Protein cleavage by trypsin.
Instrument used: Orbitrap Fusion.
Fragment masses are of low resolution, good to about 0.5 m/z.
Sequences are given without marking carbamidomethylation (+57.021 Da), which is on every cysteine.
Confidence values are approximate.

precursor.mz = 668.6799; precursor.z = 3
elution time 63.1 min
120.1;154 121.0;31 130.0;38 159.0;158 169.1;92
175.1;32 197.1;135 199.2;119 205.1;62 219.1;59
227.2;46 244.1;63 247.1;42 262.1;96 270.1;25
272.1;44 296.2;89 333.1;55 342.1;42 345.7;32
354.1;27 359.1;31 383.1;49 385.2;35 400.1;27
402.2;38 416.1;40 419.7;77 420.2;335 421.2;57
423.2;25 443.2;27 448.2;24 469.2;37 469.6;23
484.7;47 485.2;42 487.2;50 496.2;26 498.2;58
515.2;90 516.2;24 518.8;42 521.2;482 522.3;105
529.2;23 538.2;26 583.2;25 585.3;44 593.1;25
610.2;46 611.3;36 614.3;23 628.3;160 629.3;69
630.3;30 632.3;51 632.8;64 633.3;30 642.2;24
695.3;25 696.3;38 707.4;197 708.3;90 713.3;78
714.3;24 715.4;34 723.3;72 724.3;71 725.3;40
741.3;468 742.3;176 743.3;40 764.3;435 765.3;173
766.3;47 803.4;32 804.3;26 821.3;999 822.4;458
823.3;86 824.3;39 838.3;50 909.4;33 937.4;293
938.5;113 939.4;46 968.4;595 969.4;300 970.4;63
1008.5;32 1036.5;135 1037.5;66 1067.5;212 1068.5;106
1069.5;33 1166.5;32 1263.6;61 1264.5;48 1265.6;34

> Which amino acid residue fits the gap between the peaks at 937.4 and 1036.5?
The gap is 99.1, which matches valine (V), residue mass 99.1.

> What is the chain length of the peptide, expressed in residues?
Peptide length = 19 residues.

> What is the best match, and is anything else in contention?
LIDQDGVPVVFGGWTSASR - secure, 99%

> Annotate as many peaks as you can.
m/z 120.1: Imm-F
m/z 159.0: Imm-W
m/z 175.1: y1
m/z 199.2: a2
m/z 227.2: b2
m/z 244.1: y2-18
m/z 262.1: y2
m/z 333.1: y3
m/z 342.1: b3
m/z 420.2: y4
m/z 421.2: y4+i
m/z 469.2: b9^2
m/z 484.7: y9^2
m/z 521.2: y5
m/z 522.3: y5+i
m/z 585.3: b5
m/z 632.3: y12^2
m/z 642.2: b6
m/z 707.4: y6
m/z 708.3: y6+i
m/z 723.3: b7-18
m/z 741.3: b7
m/z 764.3: y7
m/z 765.3: y7+i
m/z 803.4: y8-18
m/z 821.3: y8
m/z 822.4: y8+i
m/z 838.3: b8
m/z 937.4: b9
m/z 938.5: b9+i
m/z 968.4: y9
m/z 969.4: y9+i
m/z 1036.5: b10
m/z 1037.5: b10+i
m/z 1067.5: y10
m/z 1068.5: y10+i
m/z 1263.6: y12
m/z 1264.5: y12+i

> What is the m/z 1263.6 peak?
At m/z 1263.6: y12, corresponding to the last 12 residues (PVVFGGWTSASR), charge 1+.

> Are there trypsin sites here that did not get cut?
Missed cleavages: none.